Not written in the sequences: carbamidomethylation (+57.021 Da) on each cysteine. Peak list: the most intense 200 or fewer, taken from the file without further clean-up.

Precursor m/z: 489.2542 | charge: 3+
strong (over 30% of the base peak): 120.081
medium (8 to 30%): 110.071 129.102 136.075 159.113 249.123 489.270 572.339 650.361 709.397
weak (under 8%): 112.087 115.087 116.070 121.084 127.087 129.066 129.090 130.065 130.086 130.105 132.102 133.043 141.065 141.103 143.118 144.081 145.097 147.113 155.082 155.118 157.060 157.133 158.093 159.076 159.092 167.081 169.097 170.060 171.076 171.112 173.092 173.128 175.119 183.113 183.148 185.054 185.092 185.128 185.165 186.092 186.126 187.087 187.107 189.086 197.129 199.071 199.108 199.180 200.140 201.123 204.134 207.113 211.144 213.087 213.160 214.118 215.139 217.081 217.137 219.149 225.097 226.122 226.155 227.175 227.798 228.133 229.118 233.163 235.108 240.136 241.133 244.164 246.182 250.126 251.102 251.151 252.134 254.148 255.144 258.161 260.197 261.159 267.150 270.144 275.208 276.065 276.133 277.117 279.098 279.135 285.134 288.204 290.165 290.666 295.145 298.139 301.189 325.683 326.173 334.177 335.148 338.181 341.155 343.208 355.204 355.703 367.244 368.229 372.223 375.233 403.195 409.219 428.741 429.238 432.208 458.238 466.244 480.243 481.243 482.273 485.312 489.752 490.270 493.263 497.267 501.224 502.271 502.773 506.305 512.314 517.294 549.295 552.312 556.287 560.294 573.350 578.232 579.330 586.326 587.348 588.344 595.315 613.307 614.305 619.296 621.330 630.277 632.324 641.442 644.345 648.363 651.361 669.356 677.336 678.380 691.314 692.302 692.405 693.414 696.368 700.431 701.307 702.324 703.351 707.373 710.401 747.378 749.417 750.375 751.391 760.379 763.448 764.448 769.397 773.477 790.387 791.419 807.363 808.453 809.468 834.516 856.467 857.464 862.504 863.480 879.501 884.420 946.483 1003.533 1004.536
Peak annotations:
147.113	y(1) +K
244.164	y(2) +P
301.189	y(3) +G
372.223	y(4) +A
485.312	y(5) +L
572.339	y(6) +S
709.397	y(7) +H
355.204	y(7)²⁺
856.467	y(8) +F
428.741	y(8)²⁺
1003.533	y(9) +F
502.271	y(9)²⁺
595.315	y(11)²⁺ +SV
277.117	b(2) +FE
129.102	y(1)-H2O
130.086	y(1)-NH3
226.155	y(2)-H2O
493.263	y(9)-H2O²⁺
249.123	a(2)
127.087	GP-CO internal
129.066	AG internal
155.082	GP internal
157.133	LA-CO internal
159.113	SV-CO internal
169.097	SV-H2O internal
173.128	SL-CO internal
183.113	SL-H2O internal
185.128	LA internal
187.107	SV internal
189.086	ES-CO internal
199.071	ES-H2O internal
201.123	SL internal
217.081	ES internal
225.097	HS internal
267.150	FF-CO internal
285.134	FH internal
295.145	FF internal
334.177	SVF internal
338.181	HSL internal
409.219	HSLA internal
481.243	SVFF internal
110.071	Imm-H
120.081	Imm-F
121.084	Imm-F isotope
130.105	y(1)-H2O isotope
250.126	a(2) isotope
355.703	y(7)²⁺ isotope
429.238	y(8)²⁺ isotope
502.773	y(9)²⁺ isotope
710.401	y(7) isotope
857.464	y(8) isotope
1004.536	y(9) isotope
Hits: {"FESVFFHSLAGPK": "confident"}
Modified residues: none | Chemical formula: C71H100N16O18 | Mass error: +0.4 ppm | Explained intensity: 51% | Backbone bonds with an ion: 10 of 12 | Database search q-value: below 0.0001 | Species: Mus musculus | Residues whose order the peaks leave open: F1-E2, S3-V4

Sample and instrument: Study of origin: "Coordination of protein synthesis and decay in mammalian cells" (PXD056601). Biological source: Mus musculus. Cleavage enzyme: trypsin. MS instrument: Orbitrap Exploris 480 | fragmentation: HCD.